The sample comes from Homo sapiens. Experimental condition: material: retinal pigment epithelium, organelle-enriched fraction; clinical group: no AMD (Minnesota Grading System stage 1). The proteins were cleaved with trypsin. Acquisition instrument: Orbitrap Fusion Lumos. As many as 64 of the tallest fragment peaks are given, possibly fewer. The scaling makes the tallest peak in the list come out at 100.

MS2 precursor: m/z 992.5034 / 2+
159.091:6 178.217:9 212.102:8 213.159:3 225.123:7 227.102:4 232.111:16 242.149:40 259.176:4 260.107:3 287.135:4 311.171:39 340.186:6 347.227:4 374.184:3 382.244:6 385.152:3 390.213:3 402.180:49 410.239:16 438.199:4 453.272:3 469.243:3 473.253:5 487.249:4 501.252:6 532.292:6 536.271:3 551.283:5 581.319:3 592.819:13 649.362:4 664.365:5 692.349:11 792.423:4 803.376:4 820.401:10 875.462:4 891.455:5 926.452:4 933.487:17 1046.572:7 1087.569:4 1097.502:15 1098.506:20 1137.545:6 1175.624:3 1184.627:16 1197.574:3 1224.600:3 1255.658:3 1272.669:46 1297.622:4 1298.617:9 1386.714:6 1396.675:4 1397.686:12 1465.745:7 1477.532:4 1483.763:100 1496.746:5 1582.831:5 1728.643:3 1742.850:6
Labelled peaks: y3 at 347.227; y6 at 692.349; y7 at 820.401; y8 at 933.487; y9 at 1046.572; y10 at 1175.624; y11 at 1272.669; y12 at 1386.714; y13 at 1483.763; y14 at 1582.831; y15 at 1742.850; b2 at 242.149; b3 at 402.180; b4 at 501.252; y7-NH3 at 803.376; y11-NH3 at 1255.658; y13-H2O at 1465.745; b2-NH3 at 225.123; b3-NH3 at 385.152; a3 at 374.184; a4 at 473.253; int(PN) at 212.102; int(PE) at 227.102; int(C(cam)V-CO) at 232.111; int(C(cam)V) at 260.107; int(VPN) at 311.171; int(PEL) at 340.186; int(PNPE) at 438.199; int(PELL) at 453.272; int(PNPEL) at 551.283; int(PNPELL) at 664.365
Peptide candidates:
* LQC(cam)VPNPELLQTEDSLK (prob. 99%)
Molecular formula: C85H142N22O30S; Calculated mass: 1982.9983 Da; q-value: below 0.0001; Neutral mass: 1982.992 Da; Order not shown by the fragments: L1-Q2, T12-D14, S15-K17
Probable second peptide in the scan: TVTNAVVTVPAYFNDSQR (2+, m/z 991.50): b5 at 487.249; y9 at 1097.502; y11 at 1297.622; y12 at 1396.675